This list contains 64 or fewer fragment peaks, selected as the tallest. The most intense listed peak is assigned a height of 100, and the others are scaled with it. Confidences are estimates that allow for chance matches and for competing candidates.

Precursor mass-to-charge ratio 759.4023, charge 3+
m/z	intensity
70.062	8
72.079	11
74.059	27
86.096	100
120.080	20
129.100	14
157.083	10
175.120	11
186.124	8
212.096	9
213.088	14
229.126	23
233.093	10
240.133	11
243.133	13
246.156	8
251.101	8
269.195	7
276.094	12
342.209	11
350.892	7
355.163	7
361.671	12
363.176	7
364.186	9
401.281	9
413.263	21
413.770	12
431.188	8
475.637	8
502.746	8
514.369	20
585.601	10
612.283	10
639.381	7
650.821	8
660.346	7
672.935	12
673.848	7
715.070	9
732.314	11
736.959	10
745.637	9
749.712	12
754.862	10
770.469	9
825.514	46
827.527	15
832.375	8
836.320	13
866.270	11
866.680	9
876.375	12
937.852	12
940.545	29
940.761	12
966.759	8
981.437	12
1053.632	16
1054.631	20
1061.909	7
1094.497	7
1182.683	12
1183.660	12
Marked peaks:
175.120 → y1 +R
401.281 → y3 +LL
514.369 → y4 +I
825.514 → y7 +PDV
413.263 → y7^2
940.545 → y8 +D
1053.632 → y9 +I
1182.683 → y10 +E
229.126 → b2 +GK(+43.01)
342.209 → b3 +I
981.437 → b8
1094.497 → b9 +L
612.283 → b10^2 +E
832.375 → b14^2
639.381 → y11-H2O^2
732.314 → b6-NH3
213.088 → internal-DP
233.093 → internal-TM
243.133 → internal-LE
70.062 → immonium P
72.079 → immonium V
74.059 → immonium T
86.096 → immonium L/I
1054.631 → y9+i
Putative peptide: GK(+43.01)IDYETMLEIDPDVILLR
Chance of being right: 60%
Runners-up: (+43.01)-GKIDYETMLEIDPDVILLR 25%
Protein match: Fe3+-hydroxamate ABC transporter substrate-binding protein (HFX_1529, I3R4S6)
Position in protein: 302-320
Organism: Haloferax mediterranei
Observed mass: 2275.185 Da

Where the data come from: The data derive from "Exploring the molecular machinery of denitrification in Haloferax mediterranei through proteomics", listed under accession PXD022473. The biological source of the sample is Haloferax mediterranei ATCC 33500. The peptides come from proteins digested with trypsin. Which fragmentation method? CID.